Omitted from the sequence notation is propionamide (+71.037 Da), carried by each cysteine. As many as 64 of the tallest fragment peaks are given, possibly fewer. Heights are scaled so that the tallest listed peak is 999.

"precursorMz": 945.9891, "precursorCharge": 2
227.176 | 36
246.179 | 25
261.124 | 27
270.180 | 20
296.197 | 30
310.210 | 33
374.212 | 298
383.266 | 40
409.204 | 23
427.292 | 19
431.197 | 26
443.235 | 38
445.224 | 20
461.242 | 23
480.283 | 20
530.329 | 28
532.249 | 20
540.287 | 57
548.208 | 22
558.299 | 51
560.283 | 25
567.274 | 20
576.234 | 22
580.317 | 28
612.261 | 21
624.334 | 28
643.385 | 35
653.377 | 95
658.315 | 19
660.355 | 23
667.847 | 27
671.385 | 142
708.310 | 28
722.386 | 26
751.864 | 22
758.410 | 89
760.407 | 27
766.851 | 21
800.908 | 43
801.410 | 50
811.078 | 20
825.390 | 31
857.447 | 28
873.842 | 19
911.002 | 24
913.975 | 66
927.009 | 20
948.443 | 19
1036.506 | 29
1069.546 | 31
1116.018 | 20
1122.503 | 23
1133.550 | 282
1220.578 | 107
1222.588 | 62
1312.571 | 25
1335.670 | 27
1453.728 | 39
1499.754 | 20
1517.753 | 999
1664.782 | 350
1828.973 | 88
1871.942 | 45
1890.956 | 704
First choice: ILM[Oxidation]PSLSPTM[Oxidation]EEGNIVK 0.99
PTMs: oxidation on M3 and oxidation on M10 | Elemental formula: C81H139N19O28S2 | Error: +8.4 ppm | Explained intensity: 74% | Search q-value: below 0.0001 | Observed mass: 1889.964 Da | Order not fixed by the main ion series: P4-S5, T9-E12, G13-I15, V16-K17
What each peak is: 227.176 b2, 246.179 y2, 310.210 b3-CH4SO, 374.212 b3, 530.329 y5, 540.287 b5-H2O, 558.299 b5, 567.274 y10 2+, 643.385 a6, 653.377 b6-H2O, 671.385 b6, 758.410 b7, 913.975 prec-CH4SO 2+, 1036.506 y9, 1069.546 y10-CH4SO, 1133.550 y10, 1220.578 y11, 1499.754 y14-H2O, 1517.753 y14, 1664.782 y15, 1890.956 prec

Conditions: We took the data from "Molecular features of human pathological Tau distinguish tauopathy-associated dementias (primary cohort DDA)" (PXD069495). The sample was taken from Homo sapiens. Recorded for this sample: material: cerebral cortex; clinical group: chronic traumatic encephalopathy; extract: sarkosyl-insoluble fraction. Proteolysis was carried out with trypsin. Acquisition was done on timsTOF Pro.